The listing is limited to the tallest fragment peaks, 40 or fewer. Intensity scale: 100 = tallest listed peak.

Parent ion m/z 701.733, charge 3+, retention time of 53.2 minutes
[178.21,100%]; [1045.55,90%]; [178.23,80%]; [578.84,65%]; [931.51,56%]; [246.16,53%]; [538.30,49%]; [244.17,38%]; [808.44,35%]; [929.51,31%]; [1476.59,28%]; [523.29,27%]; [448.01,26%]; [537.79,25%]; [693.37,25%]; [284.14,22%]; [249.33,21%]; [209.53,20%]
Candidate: KIFVGTK(+114.04)GIPHLVTHDAR (prob. 0.60)
Measured neutral mass: 2102.177 Da
Peak assignments: 246.16 [y2] | 523.29 [y9++] | 808.44 [y14++] | 929.51 [b16++] | 931.51 [y16++] | 1045.55 [y9]

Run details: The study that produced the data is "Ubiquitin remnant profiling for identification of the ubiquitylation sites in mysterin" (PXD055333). Derived from Homo sapiens. Sample details: strain: HEK293T; material: cells; extract: K-ε-GG ubiquitin remnant peptide enrichment. Cleaved with trypsin. Mass spectrometer Orbitrap Fusion Lumos, fragmentation HCD.